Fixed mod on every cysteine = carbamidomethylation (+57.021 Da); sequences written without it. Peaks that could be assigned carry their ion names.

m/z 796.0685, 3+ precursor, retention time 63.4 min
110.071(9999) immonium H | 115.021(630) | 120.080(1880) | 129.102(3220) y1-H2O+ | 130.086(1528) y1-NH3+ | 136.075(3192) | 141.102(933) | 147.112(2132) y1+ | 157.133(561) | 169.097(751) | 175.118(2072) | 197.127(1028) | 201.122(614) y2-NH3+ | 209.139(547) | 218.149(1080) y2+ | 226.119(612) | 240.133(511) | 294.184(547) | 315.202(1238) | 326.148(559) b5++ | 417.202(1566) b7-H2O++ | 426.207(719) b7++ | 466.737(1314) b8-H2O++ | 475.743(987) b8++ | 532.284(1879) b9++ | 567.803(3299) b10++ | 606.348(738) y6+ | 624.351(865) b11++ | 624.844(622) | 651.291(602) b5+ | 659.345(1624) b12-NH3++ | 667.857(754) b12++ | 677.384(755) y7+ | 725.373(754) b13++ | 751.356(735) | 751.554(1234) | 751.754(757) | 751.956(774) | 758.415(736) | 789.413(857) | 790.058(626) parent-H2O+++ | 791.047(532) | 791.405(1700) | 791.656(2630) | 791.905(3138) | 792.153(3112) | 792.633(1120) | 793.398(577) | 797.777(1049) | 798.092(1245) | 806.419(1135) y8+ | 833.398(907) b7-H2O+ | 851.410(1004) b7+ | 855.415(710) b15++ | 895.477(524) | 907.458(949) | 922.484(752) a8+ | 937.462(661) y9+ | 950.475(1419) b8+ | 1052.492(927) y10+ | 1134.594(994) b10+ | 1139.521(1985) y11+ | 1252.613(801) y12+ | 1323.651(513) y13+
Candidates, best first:
1) RHENNLSVLAISN(+0.98)MEASSTLAK [almost certain, 99%]
Modified residues: deamidation on N13; Formula: C99H168N30O36S; Calculated monoisotopic mass: 2385.1958 Da; Intensity explained: 56%; Bonds covered: 13 of 21; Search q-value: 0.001; Source protein: AT-rich interactive domain-containing protein 2 (ARID2, Q68CP9); Taxon: Homo sapiens; Observed mass: 2385.184 Da; Stretches of unproven order: R1-N5, L6-S7, S17-L20

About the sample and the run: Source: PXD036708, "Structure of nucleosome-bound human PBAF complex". In terms of species, the sample is from Homo sapiens. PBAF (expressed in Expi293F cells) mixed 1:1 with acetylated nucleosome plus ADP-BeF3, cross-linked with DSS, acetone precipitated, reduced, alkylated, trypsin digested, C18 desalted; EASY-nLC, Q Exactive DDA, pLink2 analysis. Digestion was done with trypsin. Instrument and fragmentation method: Q Exactive, HCD.